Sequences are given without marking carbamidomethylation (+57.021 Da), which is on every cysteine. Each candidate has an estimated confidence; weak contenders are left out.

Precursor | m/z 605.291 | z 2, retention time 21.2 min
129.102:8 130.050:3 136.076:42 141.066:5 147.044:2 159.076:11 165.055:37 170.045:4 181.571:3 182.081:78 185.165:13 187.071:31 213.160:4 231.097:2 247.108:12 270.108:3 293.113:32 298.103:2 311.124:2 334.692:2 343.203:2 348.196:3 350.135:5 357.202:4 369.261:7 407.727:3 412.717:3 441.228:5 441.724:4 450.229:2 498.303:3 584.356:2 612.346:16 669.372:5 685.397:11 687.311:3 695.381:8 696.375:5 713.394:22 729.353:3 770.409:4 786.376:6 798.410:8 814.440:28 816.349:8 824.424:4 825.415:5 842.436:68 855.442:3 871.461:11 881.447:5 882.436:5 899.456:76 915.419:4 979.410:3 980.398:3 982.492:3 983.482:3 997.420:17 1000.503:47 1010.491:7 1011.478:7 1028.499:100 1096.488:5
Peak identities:
182.081 → y1
311.124 → y2
997.420 → y8
1096.488 → y9
213.160 → b2
369.261 → b3
498.303 → b4
612.346 → b5
713.394 → b6
357.202 → b6^2
842.436 → b7
899.456 → b8
450.229 → b8^2
1028.499 → b9
293.113 → y2-18
350.135 → y3-18
979.410 → y8-18
980.398 → y8-17
695.381 → b6-18
348.196 → b6-18^2
824.424 → b7-18
825.415 → b7-17
412.717 → b7-18^2
881.447 → b8-18
882.436 → b8-17
441.228 → b8-18^2
1010.491 → b9-18
1011.478 → b9-17
185.165 → a2
584.356 → a5
685.397 → a6
814.440 → a7
871.461 → a8
1000.503 → a9
159.076 → internal EG-28
187.071 → internal EG
231.097 → internal TE
136.076 → imm(Y)
Call: IVRENTEGEY
Assignment confidence: 0.99
Could also be: nothing close
Elemental formula: C51H80N14O20
Precursor neutral mass: 1208.567 Da
Stretches of unproven order: none

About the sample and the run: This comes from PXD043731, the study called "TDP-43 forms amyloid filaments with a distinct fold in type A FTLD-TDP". The analysed material came from Homo sapiens. Protein digestion was performed with chymotrypsin. The instrument in this experiment was Orbitrap Eclipse; ions were fragmented by HCD.